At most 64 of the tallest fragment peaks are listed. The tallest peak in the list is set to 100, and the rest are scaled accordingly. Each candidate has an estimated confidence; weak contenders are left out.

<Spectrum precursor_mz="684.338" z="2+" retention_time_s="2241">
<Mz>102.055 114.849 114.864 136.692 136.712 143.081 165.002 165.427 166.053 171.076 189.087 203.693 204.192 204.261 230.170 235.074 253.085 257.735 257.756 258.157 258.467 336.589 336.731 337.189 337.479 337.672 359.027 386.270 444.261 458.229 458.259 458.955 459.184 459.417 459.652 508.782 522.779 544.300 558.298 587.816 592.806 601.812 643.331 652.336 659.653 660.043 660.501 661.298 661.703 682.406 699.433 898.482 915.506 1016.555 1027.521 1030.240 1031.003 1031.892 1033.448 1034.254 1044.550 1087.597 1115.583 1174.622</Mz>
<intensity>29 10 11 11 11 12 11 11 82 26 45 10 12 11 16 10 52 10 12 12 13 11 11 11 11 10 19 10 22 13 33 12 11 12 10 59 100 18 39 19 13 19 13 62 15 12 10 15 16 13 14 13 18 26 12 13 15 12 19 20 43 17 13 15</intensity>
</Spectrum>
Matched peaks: 166.053 -> y(1) +M(+15.99) | 253.085 -> y(2) +S | 386.270 -> b(1) +(+229.16)-R | 699.433 -> b(4) +LAE | 915.506 -> b(6) +SE | 458.259 -> b(6)^2 | 1044.550 -> b(7) +E | 522.779 -> b(7)^2 | 1115.583 -> b(8) +A | 558.298 -> b(8)^2 | 601.812 -> b(9)^2 +S | 189.087 -> y(2)-CH4SO | 235.074 -> y(2)-H2O | 682.406 -> b(4)-NH3 | 898.482 -> b(6)-NH3 | 1027.521 -> b(7)-NH3 | 592.806 -> b(9)-H2O^2 | 1016.555 -> a(7) | 1087.597 -> a(8) | 652.336 -> p-CH4SO^2 | 102.055 -> immonium E | 230.170 -> whole tag
Matches: {"(+229.16)-RLAESEEASM(+15.99)": "99%"}
Modified residues: a TMT 6/10/11-plex tag on the N-terminus and oxidation on M10
Bond coverage: 6 of 9
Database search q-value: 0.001
Taxon: Mus musculus
Observed mass: 1366.661 Da
Residues the ladder does not order: L2-E4, S5-E6

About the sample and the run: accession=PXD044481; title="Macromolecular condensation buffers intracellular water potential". The sample material stems from Mus musculus. Recorded for this sample: material: primary lung fibroblasts; tmt channels: control, hypoosmotic, hyperosmotic, low temperature, high temperature (duplicates) mixed in one run. Digestion of the proteins employed trypsin. Instrument used: Q Exactive. Fragmentation used: HCD.